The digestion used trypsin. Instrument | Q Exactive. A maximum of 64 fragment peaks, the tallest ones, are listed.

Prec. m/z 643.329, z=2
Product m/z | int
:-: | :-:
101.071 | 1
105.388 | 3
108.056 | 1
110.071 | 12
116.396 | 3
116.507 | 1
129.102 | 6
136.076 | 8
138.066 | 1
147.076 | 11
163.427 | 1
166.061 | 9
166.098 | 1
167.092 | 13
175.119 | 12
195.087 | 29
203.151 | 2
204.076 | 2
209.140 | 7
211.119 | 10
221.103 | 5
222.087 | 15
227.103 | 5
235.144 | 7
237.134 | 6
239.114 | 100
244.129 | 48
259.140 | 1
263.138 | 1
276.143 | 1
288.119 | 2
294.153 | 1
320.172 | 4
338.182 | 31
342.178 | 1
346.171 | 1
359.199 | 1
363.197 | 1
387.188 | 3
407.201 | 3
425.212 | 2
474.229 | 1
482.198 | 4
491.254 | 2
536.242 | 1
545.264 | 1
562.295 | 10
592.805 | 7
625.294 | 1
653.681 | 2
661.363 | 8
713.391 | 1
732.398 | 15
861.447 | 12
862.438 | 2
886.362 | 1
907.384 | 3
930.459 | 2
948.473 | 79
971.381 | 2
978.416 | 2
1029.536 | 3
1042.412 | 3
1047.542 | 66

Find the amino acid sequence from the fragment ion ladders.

Precursor m/z 643.329 at 2+ works out to 1284.643 Da neutral mass.

y ladder, read from the C-terminal end, beginning with water plus a proton (19.018):
y1 175.119: +156.101 = R
y3 363.197: +188.078 = tentatively G + M, or S + T, order unknown
y4 491.254: +128.057 = Q
y5 562.295: +71.041 = A
y6 661.363: +99.068 = V
y7 732.398: +71.035 = A
y8 861.447: +129.049 = E
y9 948.473: +87.026 = S
y10 1047.542: +99.069 = V
Mass difference, last y ion to MH+: 238.11 = tentatively H + T, order unknown

Start at 1.007 (a proton) and follow the b series from the N-terminus:
b2 239.114: +238.107 = tentatively H + T, order unknown
b3 338.182: +99.068 = V
b4 425.212: +87.030 = S
b6 625.294: +200.082 = tentatively A + E, order unknown

So far the sequence reads [238.107 Da]VSEAVAQ[188.078 Da]R, with masses in place of the unread parts.

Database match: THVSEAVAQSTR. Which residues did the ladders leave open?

TH weighs 238.107, for the gap of 238.107.
ST weighs 188.080, for the gap of 188.078.
The peptide's calculated mass is 1284.642 Da.

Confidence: 99%
Matched peaks: imm Q (101.071) | imm H (110.071) | y1 (175.119) | int HV-CO (209.140) | a2 (211.119) | b2-H2O (221.103) | int HV (237.134) | b2 (239.114) | y2-NH3 (259.140) | int SEA (288.119) | b3-H2O (320.172) | b3 (338.182) | y3-NH3 (346.171) | y3 (363.197) | int VSEA (387.188) | b4-H2O (407.201) | b4 (425.212) | y4-NH3 (474.229) | y4 (491.254) | b5-H2O (536.242) | y5-NH3 (545.264) | y5 (562.295) | y11^2 (592.805) | b6 (625.294) | y6 (661.363) | y7 (732.398) | y8 (861.447) | y9-H2O (930.459) | y9 (948.473) | y10-H2O (1029.536) | y10 (1047.542)